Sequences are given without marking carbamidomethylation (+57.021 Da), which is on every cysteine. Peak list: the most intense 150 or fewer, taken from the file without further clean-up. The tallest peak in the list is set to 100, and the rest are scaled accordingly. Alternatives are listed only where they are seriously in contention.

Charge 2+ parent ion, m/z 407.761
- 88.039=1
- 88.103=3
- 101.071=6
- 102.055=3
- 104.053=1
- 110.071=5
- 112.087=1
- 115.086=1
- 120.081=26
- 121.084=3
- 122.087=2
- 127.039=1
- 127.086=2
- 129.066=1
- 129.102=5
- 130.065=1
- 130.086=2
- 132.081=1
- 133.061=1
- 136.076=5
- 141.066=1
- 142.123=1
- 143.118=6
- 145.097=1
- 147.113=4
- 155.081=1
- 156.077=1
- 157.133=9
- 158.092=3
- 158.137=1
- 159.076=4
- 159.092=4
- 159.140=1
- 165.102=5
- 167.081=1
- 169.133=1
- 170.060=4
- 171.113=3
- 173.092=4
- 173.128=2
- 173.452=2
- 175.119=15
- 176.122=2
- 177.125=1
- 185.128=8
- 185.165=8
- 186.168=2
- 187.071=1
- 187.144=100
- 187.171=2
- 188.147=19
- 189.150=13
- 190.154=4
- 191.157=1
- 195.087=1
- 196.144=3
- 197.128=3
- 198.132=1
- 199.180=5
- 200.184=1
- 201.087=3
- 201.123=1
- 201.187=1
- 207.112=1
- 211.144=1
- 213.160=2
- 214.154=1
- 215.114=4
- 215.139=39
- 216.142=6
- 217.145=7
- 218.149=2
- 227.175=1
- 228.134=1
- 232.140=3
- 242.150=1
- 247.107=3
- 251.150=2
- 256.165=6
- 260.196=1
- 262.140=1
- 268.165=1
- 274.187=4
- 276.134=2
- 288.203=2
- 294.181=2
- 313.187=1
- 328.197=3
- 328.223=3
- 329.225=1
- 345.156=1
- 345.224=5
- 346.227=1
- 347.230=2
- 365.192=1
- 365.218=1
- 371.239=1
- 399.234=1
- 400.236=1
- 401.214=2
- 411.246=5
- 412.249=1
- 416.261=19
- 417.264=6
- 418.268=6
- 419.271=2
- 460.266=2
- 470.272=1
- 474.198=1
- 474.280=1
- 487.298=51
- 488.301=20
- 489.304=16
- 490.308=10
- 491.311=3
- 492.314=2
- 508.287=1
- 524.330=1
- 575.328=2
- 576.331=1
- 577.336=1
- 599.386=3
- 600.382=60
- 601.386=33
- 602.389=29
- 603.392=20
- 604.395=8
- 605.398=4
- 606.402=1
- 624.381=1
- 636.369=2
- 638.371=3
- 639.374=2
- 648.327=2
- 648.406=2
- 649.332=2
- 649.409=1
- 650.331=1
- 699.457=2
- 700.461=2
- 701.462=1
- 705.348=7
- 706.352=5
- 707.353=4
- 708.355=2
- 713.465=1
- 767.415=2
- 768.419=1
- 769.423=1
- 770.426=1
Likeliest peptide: TLIAALGR (prob. 99%)
Modifications: none; Molecular formula: C36H67N11O10; Share of listed intensity explained: 55%; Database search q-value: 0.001; From protein: Small-conductance mechanosensitive channel (mscS, P0C0S2); Position in protein: 81-88; Organism: Escherichia coli; Measured neutral mass: 813.507 Da; Residues whose order the peaks leave open: none
Annotation: 175.119: y1, 232.140: y2, 345.224: y3, 416.261: y4, 487.298: y5, 600.382: y6, 713.465: y7, 215.139: b2, 328.223: b3, 158.092: y1-17, 215.114: y2-17, 328.197: y3-17, 399.234: y4-17, 470.272: y5-17, 197.128: b2-18, 187.144: a2, 143.118: int. LG-28, 157.133: int. IA-28, 171.113: int. LG, 185.128: int. IA, 199.180: int. LI-28, 227.175: int. LI, 242.150: int. ALG, 256.165: int. IAA, 313.187: int. AALG, 112.087: imm(R-17), 158.137: int. IA-28 M+1, 176.122: y1 M+1, 188.147: a2 M+1, 198.132: b2-18 M+1, 200.184: int. LI-28 M+1, 216.142: b2 M+1, 329.225: b3 M+1, 346.227: y3 M+1, 417.264: y4 M+1, 488.301: y5 M+1, 601.386: y6 M+1

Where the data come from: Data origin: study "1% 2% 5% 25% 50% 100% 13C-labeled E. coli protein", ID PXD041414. organism=Escherichia coli. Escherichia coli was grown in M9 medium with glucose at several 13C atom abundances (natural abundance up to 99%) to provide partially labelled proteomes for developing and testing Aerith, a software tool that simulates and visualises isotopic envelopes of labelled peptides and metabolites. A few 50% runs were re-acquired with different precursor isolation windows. Sample details: material: cells; medium: M9 minimal medium with glucose; extract: TCA-acetone protein extract, FASP tryptic digest; treatment: 13C-glucose labelling; dose: 5% 13C atom abundance. Cleavage enzyme: trypsin. The peptide ions were fragmented by HCD; the mass spectrometer was Orbitrap Fusion.